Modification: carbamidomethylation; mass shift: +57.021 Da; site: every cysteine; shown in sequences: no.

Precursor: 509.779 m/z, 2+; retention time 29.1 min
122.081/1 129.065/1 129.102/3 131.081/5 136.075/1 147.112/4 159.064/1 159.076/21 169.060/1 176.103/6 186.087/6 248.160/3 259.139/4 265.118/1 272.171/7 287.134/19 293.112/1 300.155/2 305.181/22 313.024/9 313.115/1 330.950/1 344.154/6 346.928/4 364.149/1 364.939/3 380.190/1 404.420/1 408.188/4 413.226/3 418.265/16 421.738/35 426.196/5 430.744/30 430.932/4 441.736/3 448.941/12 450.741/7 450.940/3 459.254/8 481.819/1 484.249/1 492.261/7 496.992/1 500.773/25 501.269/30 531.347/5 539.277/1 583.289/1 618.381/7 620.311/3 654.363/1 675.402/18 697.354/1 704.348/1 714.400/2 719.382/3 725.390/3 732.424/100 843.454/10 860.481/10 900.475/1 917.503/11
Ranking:
* TGQGGSILGTK (very strong)
Monoisotopic mass: 1017.5455 Da
Cleavages seen: 10 of 10
Source protein: ATP-dependent 6-phosphofructokinase, platelet type (PFKP, Q01813)
Protein positions: 470-480
Observed mass: 1017.543 Da
Residues the ladder does not order: none
Identified fragments: y1-H2O = 129.10, a2 = 131.08, y1 = 147.11, b2 = 159.08, int(GQ) = 186.09, y2 = 248.16, a3 = 259.14, b3 = 287.13, y3 = 305.18, b4 = 344.15, y4 = 418.27, y9-H2O^2+ = 421.74, y9^2+ = 430.74, y10-NH3^2+ = 450.74, y10^2+ = 459.25, precursor-H2O^2+ = 500.77, precursor-NH3^2+ = 501.27, y5 = 531.35, y6 = 618.38, y7 = 675.40, b8-NH3 = 697.35, y8 = 732.42, y9-NH3 = 843.45, y9 = 860.48, y10-NH3 = 900.48, y10 = 917.50

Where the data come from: Species: Homo sapiens. Fragmentation by HCD.